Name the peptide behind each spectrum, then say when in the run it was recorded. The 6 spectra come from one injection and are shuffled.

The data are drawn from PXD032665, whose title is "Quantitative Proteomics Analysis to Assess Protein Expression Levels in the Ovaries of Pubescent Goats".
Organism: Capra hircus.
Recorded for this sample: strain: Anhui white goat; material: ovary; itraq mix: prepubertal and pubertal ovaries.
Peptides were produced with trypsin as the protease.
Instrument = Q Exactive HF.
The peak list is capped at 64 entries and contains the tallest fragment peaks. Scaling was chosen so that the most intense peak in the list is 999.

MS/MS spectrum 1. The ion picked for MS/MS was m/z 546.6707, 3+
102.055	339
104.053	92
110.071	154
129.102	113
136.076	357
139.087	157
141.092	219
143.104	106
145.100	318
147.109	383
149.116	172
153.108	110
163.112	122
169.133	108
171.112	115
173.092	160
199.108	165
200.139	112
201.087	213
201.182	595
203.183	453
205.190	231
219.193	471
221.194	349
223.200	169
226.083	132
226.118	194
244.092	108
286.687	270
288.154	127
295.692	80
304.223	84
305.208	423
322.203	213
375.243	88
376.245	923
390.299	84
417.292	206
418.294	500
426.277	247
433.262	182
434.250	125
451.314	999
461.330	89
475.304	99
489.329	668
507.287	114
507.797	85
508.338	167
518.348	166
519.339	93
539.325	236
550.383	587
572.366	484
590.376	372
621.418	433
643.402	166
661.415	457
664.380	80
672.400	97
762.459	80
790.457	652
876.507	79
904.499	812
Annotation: immonium E 102.055; tag ion 305.208; b1 376.245; y1 451.314; a2 461.330; b2 489.329; y2 550.383; b3-H2O 572.366; b3 590.376; y3 621.418; b4-H2O 643.402; b4 661.415; a5 762.459; b5 790.457; a6 876.507; b6 904.499
Leading candidate: [iTRAQ8plex]-AITAENLAVK[iTRAQ8plex] 0.99
RT: 38.1 min

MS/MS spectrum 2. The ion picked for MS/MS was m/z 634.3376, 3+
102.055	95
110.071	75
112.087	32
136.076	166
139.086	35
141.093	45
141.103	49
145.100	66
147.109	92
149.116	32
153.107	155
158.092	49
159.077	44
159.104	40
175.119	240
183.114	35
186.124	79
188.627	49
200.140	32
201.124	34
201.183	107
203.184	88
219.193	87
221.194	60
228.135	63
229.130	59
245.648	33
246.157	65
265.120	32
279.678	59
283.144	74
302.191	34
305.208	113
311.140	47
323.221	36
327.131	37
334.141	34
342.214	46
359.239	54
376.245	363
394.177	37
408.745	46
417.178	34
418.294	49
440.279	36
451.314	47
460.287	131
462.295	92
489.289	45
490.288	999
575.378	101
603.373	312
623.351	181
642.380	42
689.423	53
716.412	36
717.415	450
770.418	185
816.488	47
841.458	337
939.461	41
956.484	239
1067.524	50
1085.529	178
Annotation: immonium E 102.055; immonium R-NH3 112.087; immonium Y 136.076; y1-NH3 158.092; y1 175.119; int(NI-CO) 200.140; int(NI) 228.135; y2-NH3 229.130; y2 246.157; int(YT) 265.120; int(FY-CO) 283.144; int(FY) 311.140; int(N[Deamidated]AF) 334.141; y3-NH3 342.214; y3 359.239; b1 376.245; y4 460.287; a2 462.295; b2 490.288; a3 575.378; b3 603.373; y5 623.351; a4 689.423; b4 717.415; y6 770.418; b5 816.488; y7 841.458; y8-NH3 939.461; y8 956.484; y9-H2O 1067.524; y9 1085.529
Leading candidate: [iTRAQ8plex]-ANINVEN[Deamidated]AFYTLAR 0.99
RT: 47.6 min

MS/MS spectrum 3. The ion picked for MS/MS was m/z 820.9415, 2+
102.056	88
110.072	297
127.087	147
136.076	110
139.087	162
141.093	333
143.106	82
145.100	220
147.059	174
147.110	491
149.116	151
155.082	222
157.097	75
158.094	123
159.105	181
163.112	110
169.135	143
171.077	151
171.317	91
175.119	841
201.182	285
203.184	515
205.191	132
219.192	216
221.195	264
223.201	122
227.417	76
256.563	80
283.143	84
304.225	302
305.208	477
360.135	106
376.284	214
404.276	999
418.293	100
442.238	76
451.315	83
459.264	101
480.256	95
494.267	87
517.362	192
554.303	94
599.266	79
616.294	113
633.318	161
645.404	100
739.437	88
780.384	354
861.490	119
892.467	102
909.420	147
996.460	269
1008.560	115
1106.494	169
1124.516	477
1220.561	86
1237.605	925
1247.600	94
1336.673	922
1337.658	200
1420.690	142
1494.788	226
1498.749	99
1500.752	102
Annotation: immonium E 102.056; y1-NH3 158.094; y1 175.119; int(C[Propionamide]NA) 360.135; a1 376.284; b1 404.276; y4-NH3 442.238; y4 459.264; b2 517.362; y5-NH3 616.294; y5 633.318; y6 780.384; b5 861.490; y7 909.420; y8 996.460; b6 1008.560; y9-H2O 1106.494; y9 1124.516; y10-NH3 1220.561; y10 1237.605
Leading candidate: [iTRAQ8plex]-VLQSEFC[Propionamide]NAVR 0.90
RT: 43.6 min

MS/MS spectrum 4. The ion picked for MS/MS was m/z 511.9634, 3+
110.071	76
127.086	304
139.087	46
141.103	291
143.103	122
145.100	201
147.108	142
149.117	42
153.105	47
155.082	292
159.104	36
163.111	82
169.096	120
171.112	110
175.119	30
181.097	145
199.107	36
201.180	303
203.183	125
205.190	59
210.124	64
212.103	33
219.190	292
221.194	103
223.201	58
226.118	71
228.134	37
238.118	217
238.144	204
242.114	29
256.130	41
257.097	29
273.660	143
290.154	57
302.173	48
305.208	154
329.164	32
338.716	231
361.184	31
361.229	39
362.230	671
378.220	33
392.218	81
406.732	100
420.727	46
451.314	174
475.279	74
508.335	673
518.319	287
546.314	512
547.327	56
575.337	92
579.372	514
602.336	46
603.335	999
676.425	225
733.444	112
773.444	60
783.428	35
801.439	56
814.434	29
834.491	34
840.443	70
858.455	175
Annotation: int(GP-CO) 127.086; int(GP) 155.082; int(PA) 169.096; int(PT-CO) 171.112; int(PT-H2O) 181.097; int(PT) 199.107; int(AGP) 226.118; tag ion 305.208; y4^2+ 338.716; b1 362.230; y1 451.314; b2 475.279; y2 508.335; a3 518.319; b3 546.314; a4 575.337; y3 579.372; b4 603.335; y4 676.425; y5 733.444; a6 773.444; b6-H2O 783.428; b6 801.439; y6 834.491; b7-H2O 840.443; b7 858.455
Leading candidate: [iTRAQ8plex]-GP[Oxidation]AGPTGPAGK[iTRAQ8plex] 0.90
RT: 22.7 min

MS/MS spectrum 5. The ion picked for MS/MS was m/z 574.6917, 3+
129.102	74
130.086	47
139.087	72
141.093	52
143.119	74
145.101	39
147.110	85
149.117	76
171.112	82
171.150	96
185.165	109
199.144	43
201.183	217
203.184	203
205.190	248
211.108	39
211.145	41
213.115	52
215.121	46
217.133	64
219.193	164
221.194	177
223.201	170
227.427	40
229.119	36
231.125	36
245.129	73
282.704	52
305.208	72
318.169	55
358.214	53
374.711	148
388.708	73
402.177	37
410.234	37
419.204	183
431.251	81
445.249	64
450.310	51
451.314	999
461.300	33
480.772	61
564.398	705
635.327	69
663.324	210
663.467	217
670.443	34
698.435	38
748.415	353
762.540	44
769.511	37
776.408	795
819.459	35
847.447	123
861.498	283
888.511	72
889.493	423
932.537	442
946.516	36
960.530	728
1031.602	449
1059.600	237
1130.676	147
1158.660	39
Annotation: int(AV-CO) 143.119; int(AV) 171.112; int(VV-CO) 171.150; int(VV) 199.144; int(PF-CO) 217.133; int(PF) 245.129; y2^2+ 282.704; int(PFL) 358.214; b6^2+ 388.708; b3-NH3 402.177; b3 419.204; b7^2+ 445.249; y1 451.314; b8^2+ 480.772; y2 564.398; a5 635.327; b5 663.324; y3 663.467; a6 748.415; y4 762.540; b6 776.408; a7 861.498; b7 889.493; a8 932.537; b8 960.530; a9 1031.602; b9 1059.600; a10 1130.676; b10 1158.660
Leading candidate: FDRPFLIAVVLK[iTRAQ8plex] 0.99
RT: 56.5 min

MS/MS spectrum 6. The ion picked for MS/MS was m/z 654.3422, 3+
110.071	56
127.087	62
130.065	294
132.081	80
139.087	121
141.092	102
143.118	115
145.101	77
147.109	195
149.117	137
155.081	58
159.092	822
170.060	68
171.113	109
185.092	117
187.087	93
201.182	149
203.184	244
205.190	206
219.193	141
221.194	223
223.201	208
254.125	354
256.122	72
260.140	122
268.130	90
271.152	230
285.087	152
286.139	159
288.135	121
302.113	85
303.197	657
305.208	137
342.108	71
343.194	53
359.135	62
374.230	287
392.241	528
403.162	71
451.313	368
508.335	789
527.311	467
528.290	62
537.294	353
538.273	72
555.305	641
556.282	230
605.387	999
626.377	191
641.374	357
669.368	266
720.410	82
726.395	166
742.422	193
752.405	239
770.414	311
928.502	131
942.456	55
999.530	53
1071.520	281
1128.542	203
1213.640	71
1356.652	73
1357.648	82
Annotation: int(PG-CO) 127.087; int(GL-CO) 143.118; int(PG) 155.081; immonium W 159.092; int(GL) 171.113; b2-NH3 254.125; int(TW-CO) 260.140; int(PTS-H2O) 268.130; b2 271.152; int(PTS) 286.139; int(TW) 288.135; int(WD) 302.113; y3^2+ 303.197; int(WDG) 359.135; int(TWD) 403.162; y1 451.313; y2 508.335; a5 528.290; b5-H2O 538.273; b5 556.282; y3 605.387; a6 641.374; b6 669.368; y4 720.410; a7 742.422; b7-H2O 752.405; b7 770.414; b9 1071.520; b10 1128.542; b12 1356.652; b12 13C 1357.648
Leading candidate: NRPTSITWDGLDPGK[iTRAQ8plex] 0.90
RT: 38.4 min